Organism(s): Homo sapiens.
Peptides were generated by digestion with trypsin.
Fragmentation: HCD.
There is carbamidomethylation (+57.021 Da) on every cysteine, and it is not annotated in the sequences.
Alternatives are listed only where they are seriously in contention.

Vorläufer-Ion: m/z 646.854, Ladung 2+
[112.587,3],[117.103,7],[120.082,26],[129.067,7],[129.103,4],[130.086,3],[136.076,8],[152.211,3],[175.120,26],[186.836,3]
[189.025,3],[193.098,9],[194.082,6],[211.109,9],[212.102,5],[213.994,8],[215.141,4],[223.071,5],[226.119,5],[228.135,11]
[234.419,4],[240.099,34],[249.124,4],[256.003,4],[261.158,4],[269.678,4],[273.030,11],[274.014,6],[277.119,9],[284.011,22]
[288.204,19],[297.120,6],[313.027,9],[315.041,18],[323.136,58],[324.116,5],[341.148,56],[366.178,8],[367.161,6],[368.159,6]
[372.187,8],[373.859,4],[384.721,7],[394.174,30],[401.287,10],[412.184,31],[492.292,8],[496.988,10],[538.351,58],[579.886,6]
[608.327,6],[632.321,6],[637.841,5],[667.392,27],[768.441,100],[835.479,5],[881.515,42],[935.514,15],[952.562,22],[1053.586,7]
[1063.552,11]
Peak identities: 768.441 y6, 538.351 y4, 323.136 b3-H2O, 341.148 b3, 240.099 b2, 412.184 b4, 394.174 b4-H2O, 667.392 y5, 175.120 y1, 952.562 y8, 288.204 y2, 401.287 y3, 384.721 y6^2, 368.159 int TEH, 223.071 b2-NH3, 212.102 a2, 215.141 int LT
First choice: [Gln->pyro-Glu]-QQTALTEHLLR
Estimated confidence: 0.99
Runners-up: none found
Formula: C56H93N17O18
Bond coverage: 9 of 10
Protein match: Leucine-rich repeat-containing protein 46 (LRRC46, Q96FV0)
Protein's organism: Homo sapiens